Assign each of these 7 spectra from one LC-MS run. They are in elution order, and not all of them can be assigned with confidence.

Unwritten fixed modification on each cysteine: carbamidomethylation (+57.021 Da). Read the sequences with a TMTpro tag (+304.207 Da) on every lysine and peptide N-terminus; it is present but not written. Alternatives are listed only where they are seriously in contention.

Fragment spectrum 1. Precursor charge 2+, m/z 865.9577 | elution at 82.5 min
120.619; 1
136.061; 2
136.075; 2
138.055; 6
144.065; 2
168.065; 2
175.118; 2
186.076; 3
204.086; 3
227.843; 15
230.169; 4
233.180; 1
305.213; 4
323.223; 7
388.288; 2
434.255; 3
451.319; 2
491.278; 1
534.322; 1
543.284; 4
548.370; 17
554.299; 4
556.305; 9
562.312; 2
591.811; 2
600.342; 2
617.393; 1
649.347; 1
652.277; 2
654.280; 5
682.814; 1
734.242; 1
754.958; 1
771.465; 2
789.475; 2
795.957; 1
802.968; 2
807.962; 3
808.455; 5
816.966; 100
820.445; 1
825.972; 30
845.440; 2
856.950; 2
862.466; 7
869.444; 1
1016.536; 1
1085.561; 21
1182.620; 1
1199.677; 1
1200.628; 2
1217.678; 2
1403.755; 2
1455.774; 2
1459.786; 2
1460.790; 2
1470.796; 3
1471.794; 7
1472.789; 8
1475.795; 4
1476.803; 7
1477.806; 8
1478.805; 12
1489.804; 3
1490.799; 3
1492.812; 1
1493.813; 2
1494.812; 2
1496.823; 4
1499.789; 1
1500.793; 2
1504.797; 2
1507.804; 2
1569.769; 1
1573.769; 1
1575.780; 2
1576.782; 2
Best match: EGASGRPGS[Phospho]PK 0.99
Fragment assignments: {"451.319": "y1 +K", "548.370": "y2 +P", "869.444": "y5 +PGS[Phospho]", "434.255": "b1 +E", "491.278": "b2 +G", "562.312": "b3 +A", "649.347": "b4 +S", "862.466": "b6 +GR", "1016.536": "b8 +PG", "617.393": "y3-H3PO4", "771.465": "y5-H3PO4", "1199.677": "y10-H3PO4", "600.342": "y10-H3PO4++", "845.440": "b6-NH3", "1085.561": "b9-H3PO4", "543.284": "b9-H3PO4++", "1182.620": "b10-H3PO4", "591.811": "b10-H3PO4++", "534.322": "a3", "816.966": "p-H3PO4++", "856.950": "p-H2O++", "305.213": "cleaved tag"}

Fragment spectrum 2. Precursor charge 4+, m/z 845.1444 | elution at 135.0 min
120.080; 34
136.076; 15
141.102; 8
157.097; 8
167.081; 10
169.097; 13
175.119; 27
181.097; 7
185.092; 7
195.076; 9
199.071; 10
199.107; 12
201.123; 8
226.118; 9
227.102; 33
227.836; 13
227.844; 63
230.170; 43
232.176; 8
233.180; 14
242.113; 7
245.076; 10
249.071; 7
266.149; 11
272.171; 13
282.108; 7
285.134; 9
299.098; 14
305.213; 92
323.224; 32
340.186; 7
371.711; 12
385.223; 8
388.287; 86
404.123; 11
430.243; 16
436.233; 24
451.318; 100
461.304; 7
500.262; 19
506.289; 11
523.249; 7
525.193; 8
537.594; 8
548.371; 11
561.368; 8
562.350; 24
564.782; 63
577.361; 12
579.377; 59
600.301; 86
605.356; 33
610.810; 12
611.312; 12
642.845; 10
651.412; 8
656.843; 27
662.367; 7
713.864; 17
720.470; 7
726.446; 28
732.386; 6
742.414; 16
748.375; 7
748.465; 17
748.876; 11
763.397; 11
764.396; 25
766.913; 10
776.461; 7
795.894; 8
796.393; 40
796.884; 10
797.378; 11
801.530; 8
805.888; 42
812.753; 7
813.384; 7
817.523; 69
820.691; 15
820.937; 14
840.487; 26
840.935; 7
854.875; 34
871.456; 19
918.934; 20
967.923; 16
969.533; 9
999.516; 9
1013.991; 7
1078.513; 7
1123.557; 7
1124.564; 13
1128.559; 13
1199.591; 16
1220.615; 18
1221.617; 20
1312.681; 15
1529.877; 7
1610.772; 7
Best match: NSVHEQEAINS[Phospho]DPELSNCENFQK 0.99
Fragment assignments: {"451.318": "y1 +K", "579.377": "y2 +Q", "726.446": "y3 +F", "840.487": "y4 +N", "969.533": "y5 +E", "506.289": "b2 +NS", "605.356": "b3 +V", "742.414": "b4 +H", "371.711": "b4++", "871.456": "b5 +E", "436.233": "b5++", "999.516": "b6 +Q", "500.262": "b6++", "1128.559": "b7 +E", "564.782": "b7++", "1199.591": "b8 +A", "600.301": "b8++", "1312.681": "b9 +I", "656.843": "b9++", "713.864": "b10++ +N", "854.875": "b12++ +S[Phospho]D", "967.923": "b14++ +PE", "561.368": "y2-H2O", "562.350": "y2-NH3", "748.375": "b11-H3PO4++", "1610.772": "b12-H3PO4", "805.888": "b12-H3PO4++", "918.934": "b14-H3PO4++", "577.361": "a3", "199.107": "int(PE-CO)", "201.123": "int(LS)", "227.102": "int(PE)", "340.186": "int(PEL)", "404.123": "int(NCE)", "120.080": "imm F", "305.213": "cleaved tag", "748.876": "b11-H3PO4++ isotope"}

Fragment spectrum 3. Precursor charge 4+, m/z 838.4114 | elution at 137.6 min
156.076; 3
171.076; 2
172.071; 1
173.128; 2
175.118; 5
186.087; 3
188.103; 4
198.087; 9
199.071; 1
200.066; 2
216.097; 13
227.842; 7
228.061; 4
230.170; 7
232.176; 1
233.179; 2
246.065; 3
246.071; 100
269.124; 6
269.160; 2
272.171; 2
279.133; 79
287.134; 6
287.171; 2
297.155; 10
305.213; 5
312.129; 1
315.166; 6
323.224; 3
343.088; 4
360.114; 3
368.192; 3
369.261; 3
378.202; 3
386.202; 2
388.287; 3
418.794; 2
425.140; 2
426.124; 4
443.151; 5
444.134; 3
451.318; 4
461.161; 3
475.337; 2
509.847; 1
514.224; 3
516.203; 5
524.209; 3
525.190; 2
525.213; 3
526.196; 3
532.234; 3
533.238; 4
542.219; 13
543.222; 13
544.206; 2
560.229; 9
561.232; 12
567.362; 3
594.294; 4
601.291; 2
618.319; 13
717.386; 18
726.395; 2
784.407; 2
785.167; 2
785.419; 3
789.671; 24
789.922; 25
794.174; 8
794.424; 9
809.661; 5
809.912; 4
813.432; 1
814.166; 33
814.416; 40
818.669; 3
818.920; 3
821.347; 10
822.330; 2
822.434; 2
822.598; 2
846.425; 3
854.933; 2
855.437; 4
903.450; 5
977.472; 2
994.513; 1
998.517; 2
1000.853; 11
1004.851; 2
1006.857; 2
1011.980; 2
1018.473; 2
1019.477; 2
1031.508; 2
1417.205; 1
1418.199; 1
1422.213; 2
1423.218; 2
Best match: KVLS[Phospho]DS[Phospho]EDEEKDADVPGTSTR 0.99
Fragment assignments: {"175.118": "y1 +R", "618.319": "y6", "717.386": "y7 +V", "903.450": "y9 +AD", "1018.473": "y10 +D", "854.933": "y13++ +EEK", "369.261": "b1++ +K", "418.794": "b2++ +V", "475.337": "b3++ +L", "601.291": "y6-NH3", "846.425": "y13-NH3++", "509.847": "b4-H3PO4++", "567.362": "b5-H3PO4++", "305.213": "cleaved tag", "1019.477": "y10 isotope"}

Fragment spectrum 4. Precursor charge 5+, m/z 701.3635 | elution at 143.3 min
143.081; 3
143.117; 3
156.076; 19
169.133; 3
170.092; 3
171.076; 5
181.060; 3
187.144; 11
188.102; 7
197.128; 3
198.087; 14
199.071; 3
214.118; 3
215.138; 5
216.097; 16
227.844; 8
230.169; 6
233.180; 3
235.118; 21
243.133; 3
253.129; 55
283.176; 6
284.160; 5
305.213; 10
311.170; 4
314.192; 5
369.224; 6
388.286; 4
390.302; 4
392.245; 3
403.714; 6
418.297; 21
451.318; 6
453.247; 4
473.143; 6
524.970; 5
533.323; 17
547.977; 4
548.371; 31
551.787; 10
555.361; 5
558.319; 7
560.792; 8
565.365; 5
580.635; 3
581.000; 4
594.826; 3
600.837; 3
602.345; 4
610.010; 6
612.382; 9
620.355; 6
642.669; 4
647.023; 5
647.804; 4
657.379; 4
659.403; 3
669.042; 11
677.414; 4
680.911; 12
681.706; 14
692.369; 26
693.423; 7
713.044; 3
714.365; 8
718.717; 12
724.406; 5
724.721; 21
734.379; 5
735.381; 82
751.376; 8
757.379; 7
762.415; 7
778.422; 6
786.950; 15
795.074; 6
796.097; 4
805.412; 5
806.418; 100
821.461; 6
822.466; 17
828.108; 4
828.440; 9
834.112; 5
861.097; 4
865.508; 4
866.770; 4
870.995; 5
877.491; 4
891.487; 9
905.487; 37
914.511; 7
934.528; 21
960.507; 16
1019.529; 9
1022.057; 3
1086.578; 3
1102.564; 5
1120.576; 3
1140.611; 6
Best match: LDSDAVNTIESQSVS[Phospho]PDHNKEPK 0.99
Fragment assignments: {"451.318": "y1 +K", "548.371": "y2 +P", "677.414": "y3 +E", "555.361": "y4++ +K", "612.382": "y5++ +N", "680.911": "y6++ +H", "786.950": "y8++ +PD", "524.970": "y8+++", "580.635": "y9+++ +S[Phospho]", "642.669": "y11+++ +SV", "714.365": "y13+++ +SQ", "757.379": "y14+++ +E", "795.074": "y15+++ +I", "866.770": "y17+++ +NT", "418.297": "b1 +L", "533.323": "b2 +D", "620.355": "b3 +S", "735.381": "b4 +D", "806.418": "b5 +A", "905.487": "b6 +V", "1019.529": "b7 +N", "1120.576": "b8 +T", "659.403": "y3-H2O", "821.461": "y9-H3PO4++", "870.995": "y10-H3PO4++", "914.511": "y11-H3PO4++", "1022.057": "y13-H3PO4++", "1086.578": "y14-H3PO4++", "602.345": "b3-H2O", "1102.564": "b8-H2O", "390.302": "a1", "778.422": "a5", "877.491": "a6", "187.144": "int(TI-CO)", "188.102": "int(NT-CO)", "197.128": "int(TI-H2O)", "198.087": "int(NT-H2O)", "214.118": "int(VN)", "215.138": "int(TI)", "216.097": "int(NT)", "243.133": "int(IE)", "305.213": "cleaved tag"}

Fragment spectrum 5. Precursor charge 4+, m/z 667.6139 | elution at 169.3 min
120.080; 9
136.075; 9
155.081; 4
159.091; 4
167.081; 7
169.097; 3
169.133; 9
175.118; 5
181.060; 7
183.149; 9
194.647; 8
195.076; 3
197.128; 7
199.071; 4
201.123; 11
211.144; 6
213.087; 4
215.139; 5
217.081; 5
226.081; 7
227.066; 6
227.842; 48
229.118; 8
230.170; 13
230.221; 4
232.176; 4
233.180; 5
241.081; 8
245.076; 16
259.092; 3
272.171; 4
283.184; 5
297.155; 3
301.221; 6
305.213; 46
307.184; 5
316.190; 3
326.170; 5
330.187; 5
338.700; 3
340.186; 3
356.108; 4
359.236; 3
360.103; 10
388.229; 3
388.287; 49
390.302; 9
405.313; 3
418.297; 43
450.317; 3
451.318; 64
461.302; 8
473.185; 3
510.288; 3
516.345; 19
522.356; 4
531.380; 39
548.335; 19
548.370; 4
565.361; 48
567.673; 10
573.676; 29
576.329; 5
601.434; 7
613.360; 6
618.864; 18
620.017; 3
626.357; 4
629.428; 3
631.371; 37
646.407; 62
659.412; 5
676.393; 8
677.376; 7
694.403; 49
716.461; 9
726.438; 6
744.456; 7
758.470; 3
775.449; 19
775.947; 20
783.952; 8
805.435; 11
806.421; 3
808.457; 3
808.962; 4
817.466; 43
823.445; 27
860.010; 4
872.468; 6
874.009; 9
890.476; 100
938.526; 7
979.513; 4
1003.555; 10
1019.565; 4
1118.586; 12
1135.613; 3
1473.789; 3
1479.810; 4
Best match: LLDEDLDKT[Phospho]LEENK 0.99
Fragment assignments: {"451.318": "y1 +K", "565.361": "y2 +N", "283.184": "y2++", "694.403": "y3 +E", "823.445": "y4 +E", "418.297": "b1 +L", "531.380": "b2 +L", "646.407": "b3 +D", "775.449": "b4 +E", "890.476": "b5 +D", "1003.555": "b6 +L", "1118.586": "b7 +D", "775.947": "b8++ +K", "548.335": "y2-NH3", "676.393": "y3-H2O", "677.376": "y3-NH3", "338.700": "y3-H2O++", "805.435": "y4-H2O", "806.421": "y4-NH3", "1019.565": "y6-H3PO4", "510.288": "y6-H3PO4++", "726.438": "y7-H3PO4++", "783.952": "y8-H3PO4++", "872.468": "b5-H2O", "817.466": "b9-H3PO4++", "874.009": "b10-H3PO4++", "938.526": "b11-H3PO4++", "390.302": "a1", "201.123": "int(LD-CO)", "217.081": "int(DE-CO)", "227.066": "int(DE-H2O)", "229.118": "int(LD)", "241.081": "int(EE-H2O)", "245.076": "int(DE)", "259.092": "int(EE)", "360.103": "int(DED)", "473.185": "int(LDED)", "305.213": "cleaved tag"}

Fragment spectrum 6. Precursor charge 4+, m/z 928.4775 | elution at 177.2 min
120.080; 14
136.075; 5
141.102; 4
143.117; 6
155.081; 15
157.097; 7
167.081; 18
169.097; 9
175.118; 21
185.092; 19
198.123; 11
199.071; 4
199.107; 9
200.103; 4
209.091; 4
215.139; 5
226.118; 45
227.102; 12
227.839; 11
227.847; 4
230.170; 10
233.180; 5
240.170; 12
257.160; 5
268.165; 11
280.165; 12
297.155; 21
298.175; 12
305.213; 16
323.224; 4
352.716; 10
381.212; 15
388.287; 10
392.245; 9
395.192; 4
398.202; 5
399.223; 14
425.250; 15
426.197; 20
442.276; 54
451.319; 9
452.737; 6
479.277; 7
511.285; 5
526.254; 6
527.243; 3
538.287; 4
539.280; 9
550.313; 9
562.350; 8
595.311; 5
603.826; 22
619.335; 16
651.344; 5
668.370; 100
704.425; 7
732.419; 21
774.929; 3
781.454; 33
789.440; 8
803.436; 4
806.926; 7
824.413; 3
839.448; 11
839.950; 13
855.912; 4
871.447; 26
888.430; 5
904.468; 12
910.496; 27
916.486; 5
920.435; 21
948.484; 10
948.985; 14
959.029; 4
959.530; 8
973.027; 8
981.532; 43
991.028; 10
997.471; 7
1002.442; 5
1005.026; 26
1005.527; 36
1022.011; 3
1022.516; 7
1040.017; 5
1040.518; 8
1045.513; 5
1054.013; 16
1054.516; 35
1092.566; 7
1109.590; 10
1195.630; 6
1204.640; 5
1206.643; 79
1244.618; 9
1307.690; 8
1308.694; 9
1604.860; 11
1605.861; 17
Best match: SSAS[Phospho]IGDM[Oxidation]EKEPGIPSLTPQAELPEPAVR 0.99
Fragment assignments: {"175.118": "y1 +R", "442.276": "y4 +PAV", "668.370": "y6 +PE", "781.454": "y7 +L", "910.496": "y8 +E", "981.532": "y9 +A", "1109.590": "y10 +Q", "1206.643": "y11 +P", "603.826": "y11++", "1307.690": "y12 +T", "1604.860": "y15 +PSL", "392.245": "b1 +S", "479.277": "b2 +S", "550.313": "b3 +A", "1002.442": "b7", "855.912": "b10++ +M[Oxidation]EK", "920.435": "b11++ +E", "997.471": "b13++ +PG", "1054.013": "b14++ +I", "257.160": "y2-NH3", "425.250": "y4-NH3", "651.344": "y6-NH3", "1092.566": "y10-NH3", "595.311": "y11-NH3++", "619.335": "b4-H3PO4", "732.419": "b5-H3PO4", "789.440": "b6-H3PO4", "904.468": "b7-H3PO4", "806.926": "b10-H3PO4++", "871.447": "b11-H3PO4++", "948.484": "b13-H3PO4++", "1005.026": "b14-H3PO4++", "1244.618": "b18-NH3++", "141.102": "int(PA-CO)", "155.081": "int(PG)", "157.097": "int(PS-CO)", "167.081": "int(PS-H2O)", "169.097": "int(PA)", "185.092": "int(PS)", "198.123": "int(PQ-CO)", "199.107": "int(TP)", "200.103": "int(QA)", "209.091": "int(EP-H2O)", "215.139": "int(LT)", "226.118": "int(PQ)", "227.102": "int(EP)", "268.165": "int(PGI)", "280.165": "int(IPS-H2O)", "297.155": "int(PQA)", "298.175": "int(IPS)", "395.192": "int(PEPA)", "398.202": "int(TPQA)", "399.223": "int(PSLT)", "426.197": "int(PQAE)", "539.280": "int(PQAEL)", "562.350": "int(EK)", "824.413": "int(DM[Oxidation]EK)", "305.213": "cleaved tag", "948.985": "b13-H3PO4++ isotope", "1005.527": "b14-H3PO4++ isotope", "1054.516": "b14++ isotope", "1308.694": "y12 isotope", "1605.861": "y15 isotope"}

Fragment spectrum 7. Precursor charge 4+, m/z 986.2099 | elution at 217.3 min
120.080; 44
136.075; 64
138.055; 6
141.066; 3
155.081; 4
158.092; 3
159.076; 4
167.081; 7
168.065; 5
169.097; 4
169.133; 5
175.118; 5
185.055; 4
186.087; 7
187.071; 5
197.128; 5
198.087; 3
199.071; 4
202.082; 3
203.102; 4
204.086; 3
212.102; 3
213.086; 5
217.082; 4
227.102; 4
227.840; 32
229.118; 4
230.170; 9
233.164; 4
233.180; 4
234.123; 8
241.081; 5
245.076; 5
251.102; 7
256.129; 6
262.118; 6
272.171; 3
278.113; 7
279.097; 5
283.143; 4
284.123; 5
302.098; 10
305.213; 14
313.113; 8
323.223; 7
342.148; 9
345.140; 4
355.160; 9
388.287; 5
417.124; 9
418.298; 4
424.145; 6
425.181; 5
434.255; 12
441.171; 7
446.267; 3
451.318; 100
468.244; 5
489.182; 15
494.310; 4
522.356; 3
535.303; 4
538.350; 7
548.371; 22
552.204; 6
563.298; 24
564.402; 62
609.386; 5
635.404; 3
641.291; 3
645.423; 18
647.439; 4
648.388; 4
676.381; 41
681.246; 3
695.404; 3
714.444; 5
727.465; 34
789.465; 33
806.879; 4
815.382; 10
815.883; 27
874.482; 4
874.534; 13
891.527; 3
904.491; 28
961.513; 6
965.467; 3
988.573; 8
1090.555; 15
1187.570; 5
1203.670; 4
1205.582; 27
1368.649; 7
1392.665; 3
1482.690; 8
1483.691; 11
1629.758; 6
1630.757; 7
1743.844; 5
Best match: EELLDGEDYNFLQGAS[Phospho]DQESNGSANFYIK 0.50 or EELLDGEDYNFLQGASDQES[Phospho]NGSANFYIK 0.45
Positional isomers that this scan does not fully resolve.
Fragment assignments, assuming the first: {"451.318": "y1 +K", "564.402": "y2 +I", "727.465": "y3 +Y", "874.534": "y4 +F", "988.573": "y5 +N", "1203.670": "y8 +GSA", "434.255": "b1 +E", "563.298": "b2 +E", "676.381": "b3 +L", "789.465": "b4 +L", "904.491": "b5 +D", "961.513": "b6 +G", "1090.555": "b7 +E", "1205.582": "b8 +D", "1368.649": "b9 +Y", "1482.690": "b10 +N", "1629.758": "b11 +F", "1187.570": "b8-H2O", "535.303": "a2", "648.388": "a3", "141.066": "int(SA-H2O)", "158.092": "int(QG-CO)", "159.076": "int(SA)", "186.087": "int(QG)", "187.071": "int(GE)", "199.071": "int(ES-H2O)", "202.082": "int(SN)", "217.082": "int(ES)", "229.118": "int(LD)", "234.123": "int(NF-CO)", "245.076": "int(ED)", "251.102": "int(DY-CO)", "262.118": "int(NF)", "278.113": "int(YN)", "279.097": "int(DY)", "302.098": "int(DGE)", "345.140": "int(QES)", "417.124": "int(DGED)", "425.181": "int(YNF)", "120.080": "imm F", "136.075": "imm Y", "305.213": "cleaved tag", "1483.691": "b10 isotope", "1630.757": "b11 isotope"}

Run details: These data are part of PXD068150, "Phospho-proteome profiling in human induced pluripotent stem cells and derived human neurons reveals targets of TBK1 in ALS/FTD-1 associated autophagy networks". Organism(s): Homo sapiens. Experimental condition: method: TMTpro 18-plex, Orbitrap HCD MS2. Digestion protease: trypsin. Fragmentation mode: HCD.